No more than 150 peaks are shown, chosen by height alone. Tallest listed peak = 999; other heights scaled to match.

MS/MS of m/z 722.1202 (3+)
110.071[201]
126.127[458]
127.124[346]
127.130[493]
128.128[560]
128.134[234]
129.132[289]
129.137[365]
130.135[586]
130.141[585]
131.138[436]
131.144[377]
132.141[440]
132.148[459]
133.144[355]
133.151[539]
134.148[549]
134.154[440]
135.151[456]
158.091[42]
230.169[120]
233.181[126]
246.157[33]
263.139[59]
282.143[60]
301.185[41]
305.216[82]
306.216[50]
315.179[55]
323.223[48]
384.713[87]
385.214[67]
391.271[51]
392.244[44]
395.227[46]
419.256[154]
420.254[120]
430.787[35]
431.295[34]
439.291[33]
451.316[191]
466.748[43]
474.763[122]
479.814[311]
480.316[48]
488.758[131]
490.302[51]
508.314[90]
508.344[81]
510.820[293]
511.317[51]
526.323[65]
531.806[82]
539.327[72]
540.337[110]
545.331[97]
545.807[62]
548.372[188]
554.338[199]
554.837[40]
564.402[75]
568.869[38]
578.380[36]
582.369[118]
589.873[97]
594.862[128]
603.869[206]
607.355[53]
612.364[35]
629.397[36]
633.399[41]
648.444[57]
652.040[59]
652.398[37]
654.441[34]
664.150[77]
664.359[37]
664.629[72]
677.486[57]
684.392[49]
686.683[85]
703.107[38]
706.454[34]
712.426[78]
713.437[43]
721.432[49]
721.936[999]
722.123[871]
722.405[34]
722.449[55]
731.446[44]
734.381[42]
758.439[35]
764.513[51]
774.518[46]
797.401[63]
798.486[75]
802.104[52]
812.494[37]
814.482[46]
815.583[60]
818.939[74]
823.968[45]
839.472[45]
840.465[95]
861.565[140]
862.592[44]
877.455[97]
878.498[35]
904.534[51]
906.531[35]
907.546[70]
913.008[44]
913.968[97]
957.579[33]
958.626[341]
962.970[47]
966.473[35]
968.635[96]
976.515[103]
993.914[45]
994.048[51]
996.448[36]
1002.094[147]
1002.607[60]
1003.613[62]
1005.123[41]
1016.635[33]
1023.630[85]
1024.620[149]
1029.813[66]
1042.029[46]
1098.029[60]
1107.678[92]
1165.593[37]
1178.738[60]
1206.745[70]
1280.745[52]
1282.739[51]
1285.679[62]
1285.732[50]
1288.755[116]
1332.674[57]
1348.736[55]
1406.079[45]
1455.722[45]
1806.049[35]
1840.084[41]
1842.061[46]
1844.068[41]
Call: [+304.2071]-K[+304.2071]GPESVPPSLLK[+304.2071]
Assignment confidence: high
Formula: C81[13C]21H173N17[15N]6O26
Monoisotopic mass: 2163.3449 Da
Error: -2.8 ppm
Backbone bonds with an ion: 8 of 11
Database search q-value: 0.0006
Protein: Focadhesin (FOCAD, Q5VW36)
Observed mass: 2163.339 Da
Residues whose order the peaks leave open: K1-E4
Fragment annotation: 126.127 is tag reporter | 127.124 is tag reporter | 127.130 is tag reporter | 128.128 is tag reporter | 128.134 is tag reporter | 129.132 is tag reporter | 129.137 is tag reporter | 130.135 is tag reporter | 130.141 is tag reporter | 131.138 is tag reporter | 131.144 is tag reporter | 132.141 is tag reporter | 132.148 is tag reporter | 133.144 is tag reporter | 133.151 is tag reporter | 134.148 is tag reporter | 134.154 is tag reporter | 135.151 is tag reporter | 282.143 is int(PPS) | 305.216 is cleaved tag | 395.227 is int(PPSL) | 431.295 is y5++ | 451.316 is y1 | 479.814 is y6++ | 480.316 is y6++ 13C | 508.314 is int(PPSLL) | 510.820 is b4++ | 511.317 is b4++ 13C | 545.331 is b5-H2O++ | 554.338 is b5++ | 554.837 is b5++ 13C | 564.402 is y2 | 594.862 is b6-H2O++ | 603.869 is b6++ | 652.398 is b7++ | 677.486 is y3 | 722.123 is parent+++ | 764.513 is y4 | 861.565 is y5 | 958.626 is y6 | 1003.613 is b4-NH3 | 1107.678 is b5 | 1178.738 is a6 | 1206.745 is b6

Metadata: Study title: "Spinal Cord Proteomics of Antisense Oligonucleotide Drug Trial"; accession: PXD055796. This one is from Homo sapiens. Sample details: run type: fraction series; material: spinal cord tissue; extract: high-pH reversed-phase peptide fraction; fraction: 25. The protease used was trypsin. Peptides were fragmented with HCD and the spectra were recorded on Orbitrap Astral.